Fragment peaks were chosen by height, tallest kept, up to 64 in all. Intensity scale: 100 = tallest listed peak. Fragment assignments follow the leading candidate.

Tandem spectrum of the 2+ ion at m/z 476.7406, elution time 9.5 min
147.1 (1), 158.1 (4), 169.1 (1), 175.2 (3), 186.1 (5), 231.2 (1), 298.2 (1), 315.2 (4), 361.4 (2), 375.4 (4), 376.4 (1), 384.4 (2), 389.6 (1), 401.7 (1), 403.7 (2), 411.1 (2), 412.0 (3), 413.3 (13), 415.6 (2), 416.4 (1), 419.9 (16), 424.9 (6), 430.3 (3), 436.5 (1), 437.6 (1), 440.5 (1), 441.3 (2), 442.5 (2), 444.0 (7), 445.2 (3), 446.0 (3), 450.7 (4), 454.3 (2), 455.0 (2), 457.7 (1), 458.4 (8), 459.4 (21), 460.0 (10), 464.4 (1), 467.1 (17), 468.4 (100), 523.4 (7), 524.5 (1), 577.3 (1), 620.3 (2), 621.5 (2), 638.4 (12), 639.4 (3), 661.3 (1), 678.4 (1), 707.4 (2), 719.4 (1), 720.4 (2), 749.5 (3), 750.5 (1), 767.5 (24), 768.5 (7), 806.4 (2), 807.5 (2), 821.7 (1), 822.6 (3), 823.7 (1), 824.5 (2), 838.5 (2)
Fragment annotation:
523.4 → y4
638.4 → y5
767.5 → y6
384.4 → y6++
838.5 → y7
419.9 → y7++
186.1 → b2
315.2 → b3
430.3 → b4
806.4 → b7
749.5 → y6-H2O
413.3 → b4-NH3
158.1 → a2
524.5 → y4 iso1
639.4 → y5 iso1
750.5 → y6-H2O iso1
768.5 → y6 iso1
What it could be: {"NAEDFTKK": 0.99}
PTMs: none; Molecular formula: C41H65N11O15; Bond coverage: 5 of 7; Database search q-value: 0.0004; Observed mass: 951.467 Da

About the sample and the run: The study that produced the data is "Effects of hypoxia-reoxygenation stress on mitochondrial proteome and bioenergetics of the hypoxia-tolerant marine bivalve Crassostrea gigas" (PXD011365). The sample analysed here came from Magallana gigas. The sample: material: gill mitochondria. Proteolytic enzyme: trypsin. Fragmentation by CID. The fragment scans are low resolution (about ±0.5 m/z).